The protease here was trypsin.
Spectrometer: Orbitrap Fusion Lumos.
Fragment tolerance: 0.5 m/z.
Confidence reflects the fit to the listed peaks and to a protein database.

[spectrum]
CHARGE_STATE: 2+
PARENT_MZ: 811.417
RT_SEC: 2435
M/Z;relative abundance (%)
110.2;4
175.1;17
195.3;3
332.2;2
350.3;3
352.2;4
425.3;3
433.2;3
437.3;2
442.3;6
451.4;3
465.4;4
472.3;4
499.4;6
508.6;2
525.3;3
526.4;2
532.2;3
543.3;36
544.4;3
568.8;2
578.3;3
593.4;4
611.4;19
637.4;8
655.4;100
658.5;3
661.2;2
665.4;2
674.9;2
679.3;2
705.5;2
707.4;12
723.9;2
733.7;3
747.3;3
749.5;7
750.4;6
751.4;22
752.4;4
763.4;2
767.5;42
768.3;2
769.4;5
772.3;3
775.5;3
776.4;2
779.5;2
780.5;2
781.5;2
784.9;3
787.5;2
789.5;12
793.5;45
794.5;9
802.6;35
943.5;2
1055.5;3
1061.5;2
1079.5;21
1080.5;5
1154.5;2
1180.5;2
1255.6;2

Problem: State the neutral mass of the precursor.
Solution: M = (m/z − 1.00728) × 2 = 1620.819 Da.

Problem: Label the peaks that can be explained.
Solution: H immonium 110.2 | y1 175.1 | b2-H2O 195.3 | b3-H2O 332.2 | b3 350.3 | y4-NH3 425.3 | b4-H2O 433.2 | y4 442.3 | b4 451.4 | y8 2+ 472.3 | y5-H2O 525.3 | b5-H2O 532.2 | y5 543.3 | y5 13C 544.4 | y6 658.5 | y7-H2O 769.4 | p-H2O 2+ 802.6 | y8 943.5 | y9-NH3 1055.5 | b9-H2O 1061.5 | b9 1079.5 | b9 13C 1080.5 | y10-NH3 1154.5 | b10 1180.5

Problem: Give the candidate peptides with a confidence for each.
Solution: [+42.0106]-IGHTVEREDTPAVR
How sure: 85%

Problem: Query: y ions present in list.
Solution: y1, y4, y5, y6 and y8.

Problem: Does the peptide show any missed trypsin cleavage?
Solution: It contains 1, located after R7.

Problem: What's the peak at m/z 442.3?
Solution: The ion y4 gives the peak at m/z 442.3; it corresponds to the last 4 residues (PAVR), charge 1+.